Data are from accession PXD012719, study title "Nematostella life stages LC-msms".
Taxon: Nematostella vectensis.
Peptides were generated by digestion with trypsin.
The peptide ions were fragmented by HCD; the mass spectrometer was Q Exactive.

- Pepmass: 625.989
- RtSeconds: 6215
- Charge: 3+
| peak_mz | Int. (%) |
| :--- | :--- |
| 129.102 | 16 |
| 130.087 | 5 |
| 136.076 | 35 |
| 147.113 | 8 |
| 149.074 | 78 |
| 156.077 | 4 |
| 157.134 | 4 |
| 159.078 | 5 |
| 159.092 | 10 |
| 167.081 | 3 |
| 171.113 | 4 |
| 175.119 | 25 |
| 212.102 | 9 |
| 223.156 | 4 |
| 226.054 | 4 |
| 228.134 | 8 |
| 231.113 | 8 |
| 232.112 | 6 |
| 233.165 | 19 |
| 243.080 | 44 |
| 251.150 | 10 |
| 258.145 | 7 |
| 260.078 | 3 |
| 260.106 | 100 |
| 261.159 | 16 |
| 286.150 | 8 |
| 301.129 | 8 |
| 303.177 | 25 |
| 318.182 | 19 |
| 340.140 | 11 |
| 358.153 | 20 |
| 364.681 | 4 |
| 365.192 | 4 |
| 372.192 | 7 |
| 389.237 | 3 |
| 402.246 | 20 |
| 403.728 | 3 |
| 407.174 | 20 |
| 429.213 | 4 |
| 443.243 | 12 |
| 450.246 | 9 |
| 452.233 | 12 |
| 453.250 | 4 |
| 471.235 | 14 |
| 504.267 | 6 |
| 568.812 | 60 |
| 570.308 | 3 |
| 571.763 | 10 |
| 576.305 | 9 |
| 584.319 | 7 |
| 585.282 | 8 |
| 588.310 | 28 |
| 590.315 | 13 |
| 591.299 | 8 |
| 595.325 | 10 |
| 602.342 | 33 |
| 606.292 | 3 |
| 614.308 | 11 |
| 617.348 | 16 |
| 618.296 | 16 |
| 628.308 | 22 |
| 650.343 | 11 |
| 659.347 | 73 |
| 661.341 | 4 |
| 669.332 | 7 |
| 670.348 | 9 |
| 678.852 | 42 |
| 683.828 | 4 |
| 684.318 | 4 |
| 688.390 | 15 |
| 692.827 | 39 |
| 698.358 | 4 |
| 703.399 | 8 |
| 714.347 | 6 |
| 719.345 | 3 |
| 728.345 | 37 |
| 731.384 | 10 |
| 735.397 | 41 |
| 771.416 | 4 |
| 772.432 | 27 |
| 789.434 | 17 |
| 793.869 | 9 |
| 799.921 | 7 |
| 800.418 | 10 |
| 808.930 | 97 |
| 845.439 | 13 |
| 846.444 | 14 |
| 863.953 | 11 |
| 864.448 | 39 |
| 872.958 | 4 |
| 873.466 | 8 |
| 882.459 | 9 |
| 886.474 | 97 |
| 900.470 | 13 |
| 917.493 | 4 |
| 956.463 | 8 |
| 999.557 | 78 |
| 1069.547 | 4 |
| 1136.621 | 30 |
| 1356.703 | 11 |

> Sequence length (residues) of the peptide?
It contains 16 residues.

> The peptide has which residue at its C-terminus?
Residue: arginine (R).

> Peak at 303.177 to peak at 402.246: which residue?
The spacing of 99.069 matches valine (V), whose residue mass is 99.068.

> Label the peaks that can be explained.
175.119 is y1, 303.177 is y3, 402.246 is y4, 588.310 is y5, 659.347 is y6, 772.432 is y7, 886.474 is y8, 999.557 is y9, 1136.621 is y10, 568.812 is y10^2, 650.343 is y11^2, 1356.703 is y12, 678.852 is y12^2, 735.397 is y13^2, 808.930 is y14^2, 872.958 is y15^2, 260.106 is b2, 407.174 is b3, 286.150 is y3-17, 670.348 is y12-17^2, 799.921 is y14-18^2, 800.418 is y14-17^2, 863.953 is y15-18^2, 864.448 is y15-17^2, 243.080 is b2-17, 232.112 is a2, 171.113 is internal-LG, 223.156 is internal-HL-28, 228.134 is internal-LN, 233.165 is internal-FL-28, 251.150 is internal-HL, 261.159 is internal-FL, 301.129 is internal-YH, 318.182 is internal-FLG, 358.153 is internal-GYH, 365.192 is internal-HLN, 471.235 is internal-LGYH, 136.076 is imm(Y), 873.466 is y15^2 iso1

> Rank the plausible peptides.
{"MQFLGYHLNIAE[Carbamidomethyl]VGAR": 0.90}

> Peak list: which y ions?
y1, y3, y4, y5, y6, y7, y8, y9, y10, y11, y12, y13, y14 and y15.